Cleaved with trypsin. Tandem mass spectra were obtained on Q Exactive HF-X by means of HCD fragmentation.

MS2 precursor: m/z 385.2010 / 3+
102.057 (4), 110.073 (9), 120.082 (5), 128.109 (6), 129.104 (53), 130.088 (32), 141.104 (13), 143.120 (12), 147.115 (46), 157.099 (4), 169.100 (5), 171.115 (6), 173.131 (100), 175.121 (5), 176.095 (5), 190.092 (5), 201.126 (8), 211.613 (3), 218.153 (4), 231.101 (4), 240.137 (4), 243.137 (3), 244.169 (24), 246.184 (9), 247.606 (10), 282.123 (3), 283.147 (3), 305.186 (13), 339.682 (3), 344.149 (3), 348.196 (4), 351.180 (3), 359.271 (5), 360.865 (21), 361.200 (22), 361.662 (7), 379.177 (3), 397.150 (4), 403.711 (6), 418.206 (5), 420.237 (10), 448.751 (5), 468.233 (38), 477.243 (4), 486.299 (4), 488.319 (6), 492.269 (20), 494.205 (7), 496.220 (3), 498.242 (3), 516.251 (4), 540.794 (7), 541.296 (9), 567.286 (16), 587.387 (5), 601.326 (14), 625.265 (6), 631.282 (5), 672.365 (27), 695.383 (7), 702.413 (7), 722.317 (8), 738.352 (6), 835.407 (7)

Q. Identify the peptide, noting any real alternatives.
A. SIEEKFDSAK
Reliability: 99%
Could also be: none

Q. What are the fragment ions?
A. 102.06 is Imm-E | 120.08 is Imm-F | 129.10 is y1-H2O | 130.09 is y1-NH3 | 147.12 is y1 | 173.13 is a2 | 201.13 is b2 | 218.15 is y2 | 305.19 is y3 | 339.68 is y6-NH3²⁺ | 348.20 is y6²⁺ | 403.71 is y7-H2O²⁺ | 468.23 is y8-H2O²⁺ | 477.24 is y8²⁺ | 567.29 is y5 | 695.38 is y6

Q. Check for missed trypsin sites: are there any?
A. Yes; the enzyme missed 1, after K5.